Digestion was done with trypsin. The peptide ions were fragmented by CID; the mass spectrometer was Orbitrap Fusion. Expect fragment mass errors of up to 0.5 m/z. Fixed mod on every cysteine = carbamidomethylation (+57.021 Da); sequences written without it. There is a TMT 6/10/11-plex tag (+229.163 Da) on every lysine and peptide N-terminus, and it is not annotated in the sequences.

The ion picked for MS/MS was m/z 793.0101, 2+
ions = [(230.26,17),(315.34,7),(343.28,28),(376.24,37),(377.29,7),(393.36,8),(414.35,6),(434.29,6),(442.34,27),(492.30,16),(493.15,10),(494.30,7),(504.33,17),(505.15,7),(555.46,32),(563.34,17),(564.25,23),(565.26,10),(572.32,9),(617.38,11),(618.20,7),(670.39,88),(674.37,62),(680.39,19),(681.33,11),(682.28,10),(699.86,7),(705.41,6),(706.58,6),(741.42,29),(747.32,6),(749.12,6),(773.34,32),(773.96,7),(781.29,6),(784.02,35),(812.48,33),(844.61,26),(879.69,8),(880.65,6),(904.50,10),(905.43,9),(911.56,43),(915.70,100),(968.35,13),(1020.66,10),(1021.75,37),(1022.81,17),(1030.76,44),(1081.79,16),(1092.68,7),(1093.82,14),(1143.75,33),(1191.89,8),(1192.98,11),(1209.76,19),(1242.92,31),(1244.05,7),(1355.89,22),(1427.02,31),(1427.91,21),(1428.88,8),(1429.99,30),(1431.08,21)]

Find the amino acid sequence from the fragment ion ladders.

Precursor (2+) at m/z 793.0101: neutral mass 1584.006 Da.

y series, C-terminal end first, starting from the mass of water plus a proton (19.018):
y1 376.24: +357.22 = K(+229.16)
y2 504.33: +128.09 = Q
y3 617.38: +113.05 = L/I
y4 674.37: +56.99 = G
y5 773.34: +98.97 = V
y6 844.61: +71.27 = A
y7 915.70: +71.09 = A
y8 1030.76: +115.06 = D
y9 1143.75: +112.99 = L/I
y10 1242.92: +99.17 = V
Step from the final y ion to the whole peptide (MH+): 342.09 = L/I with the terminal +229.16

b series, N-terminal end first, starting from the mass of a proton (1.007):
b1 343.28: +342.27 = L/I with the terminal +229.16
b2 442.34: +99.06 = V
b3 555.46: +113.12 = L/I
b4 670.39: +114.93 = D
b5 741.42: +71.03 = A
b6 812.48: +71.06 = A
b7 911.56: +99.08 = V
b9 1081.79: +170.23 = a gap consistent with A + V, or G + L/I
b10 1209.76: +127.97 = Q
Delta (MH+ - H2O - last b): 357.24 = K(+229.16)

Record: peptide LVIDAAVGLQK, matched; mass 1584.002 Da, calculated. Telling L from I takes more than these masses.

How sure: confident
Fragment assignments:
376.24,y_1
504.33,y_2
617.38,y_3
674.37,y_4
773.34,y_5
844.61,y_6
915.70,y_7
1030.76,y_8
1143.75,y_9
572.32,y_9^2
1242.92,y_10
343.28,b_1
442.34,b_2
555.46,b_3
670.39,b_4
741.42,b_5
812.48,b_6
911.56,b_7
1081.79,b_9
1209.76,b_10
563.34,y_9-H2O^2
1191.89,b_10-H2O
315.34,a_1
414.35,a_2
784.02,precursor-H2O^2
377.29,y_1 isotope
505.15,y_2 isotope
1244.05,y_10 isotope